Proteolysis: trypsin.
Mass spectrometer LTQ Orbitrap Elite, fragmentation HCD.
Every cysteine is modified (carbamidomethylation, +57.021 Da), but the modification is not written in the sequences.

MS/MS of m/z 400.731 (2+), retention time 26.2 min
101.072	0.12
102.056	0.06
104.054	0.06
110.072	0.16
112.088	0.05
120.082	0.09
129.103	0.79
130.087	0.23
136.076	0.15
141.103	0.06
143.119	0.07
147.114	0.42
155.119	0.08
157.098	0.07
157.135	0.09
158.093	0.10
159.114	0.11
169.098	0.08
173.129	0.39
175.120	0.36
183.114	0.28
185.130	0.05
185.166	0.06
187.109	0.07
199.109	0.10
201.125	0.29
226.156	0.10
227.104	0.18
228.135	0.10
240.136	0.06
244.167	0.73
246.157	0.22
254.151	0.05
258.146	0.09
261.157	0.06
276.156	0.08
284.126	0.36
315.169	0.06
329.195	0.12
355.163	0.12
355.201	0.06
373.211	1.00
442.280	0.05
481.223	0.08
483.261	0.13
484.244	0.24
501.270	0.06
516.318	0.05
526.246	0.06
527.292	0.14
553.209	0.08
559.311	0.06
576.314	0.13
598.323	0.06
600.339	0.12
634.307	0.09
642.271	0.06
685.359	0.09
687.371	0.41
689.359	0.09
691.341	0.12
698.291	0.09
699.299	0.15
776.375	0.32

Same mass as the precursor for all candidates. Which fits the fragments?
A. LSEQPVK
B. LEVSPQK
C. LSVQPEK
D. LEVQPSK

C; LSVQPEK.

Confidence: 0.99
Peak assignments: 101.072 = immonium Q, 102.056 = immonium E, 129.103 = y1-H2O, 130.087 = y1-NH3, 147.114 = y1, 173.129 = a2, 183.114 = b2-H2O, 201.125 = b2, 258.146 = y2-H2O, 276.156 = y2, 315.169 = internal-SVQ, 355.163 = internal-QPE, 355.201 = y3-H2O, 373.211 = y3, 483.261 = y4-H2O, 484.244 = y4-NH3, 501.270 = y4, 600.339 = y5, 687.371 = y6